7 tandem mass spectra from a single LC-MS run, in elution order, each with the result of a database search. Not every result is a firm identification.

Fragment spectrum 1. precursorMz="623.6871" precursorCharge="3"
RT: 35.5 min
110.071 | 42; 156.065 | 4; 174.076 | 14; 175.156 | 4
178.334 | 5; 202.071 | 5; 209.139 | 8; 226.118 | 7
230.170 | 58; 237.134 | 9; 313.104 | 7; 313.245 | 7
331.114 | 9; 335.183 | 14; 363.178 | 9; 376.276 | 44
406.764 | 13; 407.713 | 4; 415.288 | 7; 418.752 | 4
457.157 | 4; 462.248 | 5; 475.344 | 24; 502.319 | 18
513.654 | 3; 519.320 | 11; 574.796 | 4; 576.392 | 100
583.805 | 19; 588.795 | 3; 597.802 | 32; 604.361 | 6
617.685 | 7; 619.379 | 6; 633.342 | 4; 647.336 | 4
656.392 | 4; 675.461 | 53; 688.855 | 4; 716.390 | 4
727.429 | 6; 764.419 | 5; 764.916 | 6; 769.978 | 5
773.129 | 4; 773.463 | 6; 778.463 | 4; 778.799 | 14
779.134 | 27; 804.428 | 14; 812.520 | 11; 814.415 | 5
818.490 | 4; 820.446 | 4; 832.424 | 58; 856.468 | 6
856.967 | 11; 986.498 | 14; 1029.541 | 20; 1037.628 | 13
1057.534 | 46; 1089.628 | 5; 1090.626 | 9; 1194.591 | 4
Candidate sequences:
1. (tmt)-EESGK(lac)PGAHVTVK(tmt) - fair, 75%
2. something else - speculative, 25%
Labelled peaks:
110.071 | 42 immonium H; 156.065 | 4 n/a; 174.076 | 14 n/a; 175.156 | 4 n/a
178.334 | 5 n/a; 202.071 | 5 n/a; 209.139 | 8 internal HV-CO; 226.118 | 7 internal PGA
230.170 | 58 whole tag; 237.134 | 9 internal HV; 313.104 | 7 n/a; 313.245 | 7 n/a
331.114 | 9 n/a; 335.183 | 14 n/a; 363.178 | 9 internal PGAH; 376.276 | 44 y_1
406.764 | 13 y_5^2; 407.713 | 4 b_5-H2O^2; 415.288 | 7 n/a; 418.752 | 4 n/a
457.157 | 4 n/a; 462.248 | 5 internal PGAHV; 475.344 | 24 y_2; 502.319 | 18 n/a
513.654 | 3 n/a; 519.320 | 11 y_8^2; 574.796 | 4 n/a; 576.392 | 100 y_3
583.805 | 19 n/a; 588.795 | 3 b_9-H2O^2; 597.802 | 32 b_9^2; 604.361 | 6 n/a
617.685 | 7 prec-H2O^3; 619.379 | 6 y_9^2; 633.342 | 4 n/a; 647.336 | 4 b_10^2
656.392 | 4 n/a; 675.461 | 53 y_4; 688.855 | 4 b_11-H2O^2; 716.390 | 4 n/a
727.429 | 6 n/a; 764.419 | 5 n/a; 764.916 | 6 n/a; 769.978 | 5 n/a
773.129 | 4 n/a; 773.463 | 6 n/a; 778.463 | 4 n/a; 778.799 | 14 n/a
779.134 | 27 n/a; 804.428 | 14 a_5; 812.520 | 11 y_5; 814.415 | 5 b_5-H2O
818.490 | 4 n/a; 820.446 | 4 n/a; 832.424 | 58 b_5; 856.468 | 6 n/a
856.967 | 11 n/a; 986.498 | 14 b_7; 1029.541 | 20 a_8; 1037.628 | 13 y_8
1057.534 | 46 b_8; 1089.628 | 5 n/a; 1090.626 | 9 n/a; 1194.591 | 4 b_9

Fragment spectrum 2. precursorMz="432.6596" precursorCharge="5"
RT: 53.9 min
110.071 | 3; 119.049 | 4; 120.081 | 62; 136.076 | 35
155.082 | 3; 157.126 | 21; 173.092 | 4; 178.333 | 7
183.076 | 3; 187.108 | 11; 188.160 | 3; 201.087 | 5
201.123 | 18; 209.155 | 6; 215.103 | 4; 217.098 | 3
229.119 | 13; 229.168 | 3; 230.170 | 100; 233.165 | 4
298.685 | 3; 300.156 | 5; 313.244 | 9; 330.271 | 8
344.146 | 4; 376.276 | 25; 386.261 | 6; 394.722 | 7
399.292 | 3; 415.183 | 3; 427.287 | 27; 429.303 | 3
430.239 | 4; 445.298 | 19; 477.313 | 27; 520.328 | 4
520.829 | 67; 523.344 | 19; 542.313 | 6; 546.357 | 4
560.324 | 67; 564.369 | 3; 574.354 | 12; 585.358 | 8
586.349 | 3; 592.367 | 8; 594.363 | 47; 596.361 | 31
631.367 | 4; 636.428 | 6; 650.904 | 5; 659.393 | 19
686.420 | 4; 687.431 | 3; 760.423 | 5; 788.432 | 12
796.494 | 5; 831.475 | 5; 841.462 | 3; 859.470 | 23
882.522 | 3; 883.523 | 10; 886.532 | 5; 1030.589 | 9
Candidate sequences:
1. K(tmt)SDVEAIFSK(tmt)YGK(tmt) - firm, 98%
Molecular formula: C91[13C]12H166N19[15N]3O27
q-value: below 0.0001
Labelled peaks:
110.071 | 3 n/a; 119.049 | 4 n/a; 120.081 | 62 immonium F; 136.076 | 35 immonium Y
155.082 | 3 n/a; 157.126 | 21 n/a; 173.092 | 4 internal EA-CO; 178.333 | 7 n/a
183.076 | 3 internal EA-H2O; 187.108 | 11 internal DV-CO; 188.160 | 3 n/a; 201.087 | 5 internal EA
201.123 | 18 internal VE-CO; 209.155 | 6 n/a; 215.103 | 4 internal DV; 217.098 | 3 n/a
229.119 | 13 internal VE; 229.168 | 3 n/a; 230.170 | 100 whole tag; 233.165 | 4 n/a
298.685 | 3 y_3^2; 300.156 | 5 internal VEA; 313.244 | 9 n/a; 330.271 | 8 a_1
344.146 | 4 internal DVE; 376.276 | 25 y_1; 386.261 | 6 n/a; 394.722 | 7 b_5^2
399.292 | 3 n/a; 415.183 | 3 internal DVEA; 427.287 | 27 b_2-H2O; 429.303 | 3 n/a
430.239 | 4 b_6^2; 445.298 | 19 b_2; 477.313 | 27 y_4^2; 520.328 | 4 n/a
520.829 | 67 y_5^2; 523.344 | 19 n/a; 542.313 | 6 b_3-H2O; 546.357 | 4 n/a
560.324 | 67 b_3; 564.369 | 3 n/a; 574.354 | 12 internal FSK(tmt)-H2O; 585.358 | 8 y_6-H2O^2
586.349 | 3 n/a; 592.367 | 8 internal FSK(tmt); 594.363 | 47 y_6^2; 596.361 | 31 y_3
631.367 | 4 n/a; 636.428 | 6 n/a; 650.904 | 5 y_7^2; 659.393 | 19 b_4
686.420 | 4 y_8^2; 687.431 | 3 n/a; 760.423 | 5 n/a; 788.432 | 12 b_5
796.494 | 5 n/a; 831.475 | 5 a_6; 841.462 | 3 b_6-H2O; 859.470 | 23 b_6
882.522 | 3 n/a; 883.523 | 10 n/a; 886.532 | 5 n/a; 1030.589 | 9 n/a

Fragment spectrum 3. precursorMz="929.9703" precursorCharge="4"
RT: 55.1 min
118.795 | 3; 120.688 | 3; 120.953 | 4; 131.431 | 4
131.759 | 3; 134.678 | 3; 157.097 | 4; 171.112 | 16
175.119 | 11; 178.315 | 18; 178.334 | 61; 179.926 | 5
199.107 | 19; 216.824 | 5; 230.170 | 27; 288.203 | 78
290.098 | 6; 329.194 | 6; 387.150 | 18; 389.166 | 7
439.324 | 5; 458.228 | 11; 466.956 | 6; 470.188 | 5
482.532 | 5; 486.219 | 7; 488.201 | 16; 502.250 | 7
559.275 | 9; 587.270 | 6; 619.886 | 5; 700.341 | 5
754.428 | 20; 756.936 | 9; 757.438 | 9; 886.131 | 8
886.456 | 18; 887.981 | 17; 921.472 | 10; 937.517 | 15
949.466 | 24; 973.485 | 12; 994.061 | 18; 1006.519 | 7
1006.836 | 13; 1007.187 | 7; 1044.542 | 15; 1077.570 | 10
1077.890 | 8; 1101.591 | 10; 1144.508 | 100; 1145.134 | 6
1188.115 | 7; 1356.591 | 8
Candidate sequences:
1. TPSSDVLVFDYTK(tmt)HPSK(tmt)PDPSGEC(cam)NPDLR - good, 90%
Molecular formula: C157[13C]8H256N40[15N]2O53S
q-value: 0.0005
Source protein: Histone-binding protein RBBP4 (RBBP4, Q09028)
Position in protein: 144-172
Protein's organism: Homo sapiens
Labelled peaks:
118.795 | 3 n/a; 120.688 | 3 n/a; 120.953 | 4 n/a; 131.431 | 4 n/a
131.759 | 3 n/a; 134.678 | 3 n/a; 157.097 | 4 n/a; 171.112 | 16 a_2
175.119 | 11 y_1; 178.315 | 18 n/a; 178.334 | 61 n/a; 179.926 | 5 n/a
199.107 | 19 b_2; 216.824 | 5 n/a; 230.170 | 27 whole tag; 288.203 | 78 y_2
290.098 | 6 internal SSD; 329.194 | 6 n/a; 387.150 | 18 internal PSSD; 389.166 | 7 internal SSDV
439.324 | 5 n/a; 458.228 | 11 n/a; 466.956 | 6 n/a; 470.188 | 5 b_5-H2O
482.532 | 5 n/a; 486.219 | 7 internal PSSDV; 488.201 | 16 b_5; 502.250 | 7 n/a
559.275 | 9 a_6; 587.270 | 6 b_6; 619.886 | 5 n/a; 700.341 | 5 b_7
754.428 | 20 internal PSK(tmt)PD; 756.936 | 9 n/a; 757.438 | 9 n/a; 886.131 | 8 y_19^3
886.456 | 18 n/a; 887.981 | 17 n/a; 921.472 | 10 n/a; 937.517 | 15 n/a
949.466 | 24 y_15^2; 973.485 | 12 y_21^3; 994.061 | 18 n/a; 1006.519 | 7 y_22^3
1006.836 | 13 n/a; 1007.187 | 7 n/a; 1044.542 | 15 n/a; 1077.570 | 10 n/a
1077.890 | 8 n/a; 1101.591 | 10 n/a; 1144.508 | 100 y_10; 1145.134 | 6 n/a
1188.115 | 7 y_17-NH3^2; 1356.591 | 8 y_12

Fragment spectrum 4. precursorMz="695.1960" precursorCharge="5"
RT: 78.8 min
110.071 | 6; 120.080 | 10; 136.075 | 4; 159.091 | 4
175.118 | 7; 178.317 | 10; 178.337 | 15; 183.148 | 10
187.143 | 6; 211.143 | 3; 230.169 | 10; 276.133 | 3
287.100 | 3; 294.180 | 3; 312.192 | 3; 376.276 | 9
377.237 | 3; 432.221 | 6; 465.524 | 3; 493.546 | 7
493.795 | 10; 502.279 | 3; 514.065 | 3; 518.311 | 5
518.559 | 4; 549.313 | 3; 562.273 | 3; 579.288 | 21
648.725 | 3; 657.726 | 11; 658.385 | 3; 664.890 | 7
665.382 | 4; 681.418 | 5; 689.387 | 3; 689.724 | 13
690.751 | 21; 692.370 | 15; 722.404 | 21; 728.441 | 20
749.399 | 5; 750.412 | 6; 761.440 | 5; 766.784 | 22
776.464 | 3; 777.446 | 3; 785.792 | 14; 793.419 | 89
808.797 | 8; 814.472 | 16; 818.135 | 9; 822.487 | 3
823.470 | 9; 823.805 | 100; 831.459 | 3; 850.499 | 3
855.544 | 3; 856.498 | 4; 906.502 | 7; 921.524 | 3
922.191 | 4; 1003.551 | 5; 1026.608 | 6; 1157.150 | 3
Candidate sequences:
1. (tmt)-FHGTVK(tmt)AEN(deam)GK(tmt)LVINGNPITIFQER isolated at M+1 - fair, 75%
2. (tmt)-FHGTVK(tmt)AENGK(tmt)LVIN(deam)GNPITIFQER isolated at M+1 - speculative, 10%
3. something else - speculative, 15%
Source protein: Glyceraldehyde-3-phosphate dehydrogenase (GAPDH, P04406)
Position in protein: 56-80
Protein's organism: Homo sapiens
Labelled peaks for the leading candidate:
110.071 | 6 immonium H; 120.080 | 10 immonium F; 136.075 | 4 n/a; 159.091 | 4 n/a
175.118 | 7 y_1; 178.317 | 10 n/a; 178.337 | 15 n/a; 183.148 | 10 internal PI-CO
187.143 | 6 n/a; 211.143 | 3 internal PI; 230.169 | 10 whole tag; 276.133 | 3 internal FQ
287.100 | 3 n/a; 294.180 | 3 internal PIT-H2O; 312.192 | 3 internal PIT; 376.276 | 9 n/a
377.237 | 3 b_1; 432.221 | 6 y_3; 465.524 | 3 n/a; 493.546 | 7 n/a
493.795 | 10 n/a; 502.279 | 3 y_8^2; 514.065 | 3 n/a; 518.311 | 5 n/a
518.559 | 4 n/a; 549.313 | 3 n/a; 562.273 | 3 n/a; 579.288 | 21 y_4
648.725 | 3 n/a; 657.726 | 11 b_12^3; 658.385 | 3 n/a; 664.890 | 7 b_8^2
665.382 | 4 n/a; 681.418 | 5 n/a; 689.387 | 3 n/a; 689.724 | 13 n/a
690.751 | 21 b_13^3; 692.370 | 15 y_5; 722.404 | 21 b_9^2; 728.441 | 20 b_14^3
749.399 | 5 n/a; 750.412 | 6 n/a; 761.440 | 5 n/a; 766.784 | 22 n/a
776.464 | 3 n/a; 777.446 | 3 n/a; 785.792 | 14 n/a; 793.419 | 89 y_6
808.797 | 8 n/a; 814.472 | 16 n/a; 818.135 | 9 n/a; 822.487 | 3 n/a
823.470 | 9 b_17^3; 823.805 | 100 b_17^3 iso1; 831.459 | 3 n/a; 850.499 | 3 n/a
855.544 | 3 n/a; 856.498 | 4 n/a; 906.502 | 7 y_7; 921.524 | 3 n/a
922.191 | 4 n/a; 1003.551 | 5 y_8; 1026.608 | 6 b_13-H2O^2; 1157.150 | 3 n/a

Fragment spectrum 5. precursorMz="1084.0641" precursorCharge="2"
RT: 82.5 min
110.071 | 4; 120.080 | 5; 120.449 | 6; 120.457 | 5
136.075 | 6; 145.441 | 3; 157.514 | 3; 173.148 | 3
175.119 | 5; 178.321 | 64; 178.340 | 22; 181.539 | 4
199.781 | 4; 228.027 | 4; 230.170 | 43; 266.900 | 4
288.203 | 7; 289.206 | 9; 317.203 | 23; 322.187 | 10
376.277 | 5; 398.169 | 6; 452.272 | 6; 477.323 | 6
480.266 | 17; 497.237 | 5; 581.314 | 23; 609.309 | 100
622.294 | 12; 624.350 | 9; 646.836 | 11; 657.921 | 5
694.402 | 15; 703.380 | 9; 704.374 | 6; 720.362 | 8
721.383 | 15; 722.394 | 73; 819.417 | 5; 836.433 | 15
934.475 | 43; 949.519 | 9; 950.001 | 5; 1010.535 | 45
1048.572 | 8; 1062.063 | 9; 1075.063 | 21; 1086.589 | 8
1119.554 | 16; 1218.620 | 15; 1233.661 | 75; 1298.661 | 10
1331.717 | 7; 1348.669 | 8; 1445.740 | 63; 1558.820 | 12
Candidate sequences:
1. (tmt)-SYELPDGQVITIGNERF - firm, 99%
Molecular formula: C94[13C]4H152N23[15N]O31
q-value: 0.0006
Labelled peaks:
110.071 | 4 n/a; 120.080 | 5 immonium F; 120.449 | 6 n/a; 120.457 | 5 n/a
136.075 | 6 immonium Y; 145.441 | 3 n/a; 157.514 | 3 n/a; 173.148 | 3 n/a
175.119 | 5 n/a; 178.321 | 64 n/a; 178.340 | 22 n/a; 181.539 | 4 n/a
199.781 | 4 n/a; 228.027 | 4 n/a; 230.170 | 43 whole tag; 266.900 | 4 n/a
288.203 | 7 n/a; 289.206 | 9 a_1; 317.203 | 23 b_1; 322.187 | 10 y_2
376.277 | 5 n/a; 398.169 | 6 internal PDGQ; 452.272 | 6 a_2; 477.323 | 6 n/a
480.266 | 17 b_2; 497.237 | 5 internal PDGQV; 581.314 | 23 a_3; 609.309 | 100 b_3
622.294 | 12 y_5; 624.350 | 9 n/a; 646.836 | 11 n/a; 657.921 | 5 n/a
694.402 | 15 a_4; 703.380 | 9 n/a; 704.374 | 6 b_4-H2O; 720.362 | 8 n/a
721.383 | 15 n/a; 722.394 | 73 b_4; 819.417 | 5 n/a; 836.433 | 15 y_7
934.475 | 43 b_6; 949.519 | 9 y_8; 950.001 | 5 n/a; 1010.535 | 45 n/a
1048.572 | 8 y_9; 1062.063 | 9 n/a; 1075.063 | 21 prec-H2O^2; 1086.589 | 8 n/a
1119.554 | 16 b_8; 1218.620 | 15 b_9; 1233.661 | 75 y_11; 1298.661 | 10 n/a
1331.717 | 7 b_10; 1348.669 | 8 n/a; 1445.740 | 63 y_13; 1558.820 | 12 y_14

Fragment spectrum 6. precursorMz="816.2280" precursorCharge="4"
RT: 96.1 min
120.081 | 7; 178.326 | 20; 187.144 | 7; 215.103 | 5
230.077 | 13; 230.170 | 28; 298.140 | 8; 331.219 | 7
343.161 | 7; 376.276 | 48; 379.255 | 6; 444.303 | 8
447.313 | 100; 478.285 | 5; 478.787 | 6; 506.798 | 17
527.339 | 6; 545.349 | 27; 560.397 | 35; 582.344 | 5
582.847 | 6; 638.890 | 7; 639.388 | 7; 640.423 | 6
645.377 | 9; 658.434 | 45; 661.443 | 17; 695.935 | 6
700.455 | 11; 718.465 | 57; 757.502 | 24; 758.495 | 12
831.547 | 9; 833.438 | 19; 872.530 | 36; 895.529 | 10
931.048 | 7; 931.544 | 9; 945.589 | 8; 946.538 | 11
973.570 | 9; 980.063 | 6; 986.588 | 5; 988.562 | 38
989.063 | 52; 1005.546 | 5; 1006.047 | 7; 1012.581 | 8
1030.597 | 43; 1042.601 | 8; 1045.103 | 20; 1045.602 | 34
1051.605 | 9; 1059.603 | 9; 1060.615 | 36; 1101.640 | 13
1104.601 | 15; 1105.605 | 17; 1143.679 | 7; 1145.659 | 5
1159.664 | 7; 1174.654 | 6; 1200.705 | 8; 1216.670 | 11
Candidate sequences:
1. (tmt)-TLTIVDTGIGMTK(tmt)ADLIN(deam)NLGTIAK(tmt) - tentative, 45%
2. (tmt)-TLTLVDTGIGMTK(tmt)ADLIN(deam)NLGTIAK(tmt) - tentative, 45%
3. (tmt)-TLTIVDTGIGMTK(tmt)ADLINN(deam)LGTIAK(tmt) - speculative, 5%
Labelled peaks for the leading candidate:
120.081 | 7 n/a; 178.326 | 20 n/a; 187.144 | 7 n/a; 215.103 | 5 internal VD
230.077 | 13 internal N(deam)N; 230.170 | 28 whole tag; 298.140 | 8 n/a; 331.219 | 7 b_1
343.161 | 7 internal IN(deam)N; 376.276 | 48 y_1; 379.255 | 6 n/a; 444.303 | 8 b_2
447.313 | 100 y_2; 478.285 | 5 n/a; 478.787 | 6 n/a; 506.798 | 17 n/a
527.339 | 6 b_3-H2O; 545.349 | 27 b_3; 560.397 | 35 y_3; 582.344 | 5 n/a
582.847 | 6 n/a; 638.890 | 7 n/a; 639.388 | 7 n/a; 640.423 | 6 b_4-H2O
645.377 | 9 internal TK(tmt)AD; 658.434 | 45 b_4; 661.443 | 17 y_4; 695.935 | 6 n/a
700.455 | 11 y_5-H2O; 718.465 | 57 y_5; 757.502 | 24 b_5; 758.495 | 12 n/a
831.547 | 9 y_6; 833.438 | 19 n/a; 872.530 | 36 b_6; 895.529 | 10 b_13^2
931.048 | 7 b_14^2; 931.544 | 9 b_14^2 iso1; 945.589 | 8 y_7; 946.538 | 11 n/a
973.570 | 9 b_7; 980.063 | 6 n/a; 986.588 | 5 n/a; 988.562 | 38 b_15^2
989.063 | 52 b_15^2 iso1; 1005.546 | 5 n/a; 1006.047 | 7 n/a; 1012.581 | 8 b_8-H2O
1030.597 | 43 b_8; 1042.601 | 8 y_8-H2O; 1045.103 | 20 b_16^2; 1045.602 | 34 b_16^2 iso1
1051.605 | 9 y_16-NH3^2; 1059.603 | 9 n/a; 1060.615 | 36 y_8; 1101.640 | 13 b_17^2
1104.601 | 15 n/a; 1105.605 | 17 n/a; 1143.679 | 7 b_9; 1145.659 | 5 n/a
1159.664 | 7 n/a; 1174.654 | 6 n/a; 1200.705 | 8 b_10; 1216.670 | 11 n/a

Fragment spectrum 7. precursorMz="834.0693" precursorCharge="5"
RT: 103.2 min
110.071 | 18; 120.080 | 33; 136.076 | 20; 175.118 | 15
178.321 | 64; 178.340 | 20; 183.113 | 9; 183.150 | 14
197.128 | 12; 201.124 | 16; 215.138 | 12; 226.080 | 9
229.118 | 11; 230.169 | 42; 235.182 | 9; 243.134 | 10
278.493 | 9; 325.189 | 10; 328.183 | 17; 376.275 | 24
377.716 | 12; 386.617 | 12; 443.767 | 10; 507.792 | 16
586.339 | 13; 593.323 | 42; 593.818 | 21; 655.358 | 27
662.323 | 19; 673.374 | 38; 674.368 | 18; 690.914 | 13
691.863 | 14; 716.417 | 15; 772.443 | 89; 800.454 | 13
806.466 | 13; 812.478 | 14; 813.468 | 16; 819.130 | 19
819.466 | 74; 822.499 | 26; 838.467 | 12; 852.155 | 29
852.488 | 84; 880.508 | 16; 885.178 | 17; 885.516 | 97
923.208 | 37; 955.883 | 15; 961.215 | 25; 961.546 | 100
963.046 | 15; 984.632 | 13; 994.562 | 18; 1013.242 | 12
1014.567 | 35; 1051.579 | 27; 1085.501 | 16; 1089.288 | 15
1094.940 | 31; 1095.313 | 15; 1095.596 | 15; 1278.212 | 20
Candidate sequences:
1. (tmt)-DQLSVLENGVDIVVGTPGRLDDLVSTGK(tmt)LNLSQVR isolated at M+1 - fair, 80%
2. something else - speculative, 20%
Labelled peaks:
110.071 | 18 n/a; 120.080 | 33 n/a; 136.076 | 20 n/a; 175.118 | 15 y_1
178.321 | 64 n/a; 178.340 | 20 n/a; 183.113 | 9 n/a; 183.150 | 14 n/a
197.128 | 12 n/a; 201.124 | 16 n/a; 215.138 | 12 n/a; 226.080 | 9 n/a
229.118 | 11 n/a; 230.169 | 42 whole tag; 235.182 | 9 n/a; 243.134 | 10 n/a
278.493 | 9 n/a; 325.189 | 10 n/a; 328.183 | 17 n/a; 376.275 | 24 n/a
377.716 | 12 n/a; 386.617 | 12 n/a; 443.767 | 10 n/a; 507.792 | 16 n/a
586.339 | 13 b_3; 593.323 | 42 n/a; 593.818 | 21 n/a; 655.358 | 27 b_4-H2O
662.323 | 19 n/a; 673.374 | 38 b_4; 674.368 | 18 n/a; 690.914 | 13 n/a
691.863 | 14 n/a; 716.417 | 15 n/a; 772.443 | 89 b_5; 800.454 | 13 n/a
806.466 | 13 n/a; 812.478 | 14 n/a; 813.468 | 16 n/a; 819.130 | 19 y_21^3
819.466 | 74 y_21^3 iso1; 822.499 | 26 y_13^2; 838.467 | 12 n/a; 852.155 | 29 y_22^3
852.488 | 84 y_22^3 iso1; 880.508 | 16 n/a; 885.178 | 17 y_23^3; 885.516 | 97 b_6
923.208 | 37 n/a; 955.883 | 15 n/a; 961.215 | 25 y_25^3; 961.546 | 100 y_25^3 iso1
963.046 | 15 n/a; 984.632 | 13 n/a; 994.562 | 18 n/a; 1013.242 | 12 y_27^3
1014.567 | 35 b_7; 1051.579 | 27 n/a; 1085.501 | 16 n/a; 1089.288 | 15 n/a
1094.940 | 31 n/a; 1095.313 | 15 n/a; 1095.596 | 15 n/a; 1278.212 | 20 n/a

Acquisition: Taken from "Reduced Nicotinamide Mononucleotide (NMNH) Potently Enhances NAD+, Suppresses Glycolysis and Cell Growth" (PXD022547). Organism(s): Homo sapiens. The sample: material: cultured cells. Digest: trypsin. MS instrument: Orbitrap Fusion Lumos | fragmentation: HCD.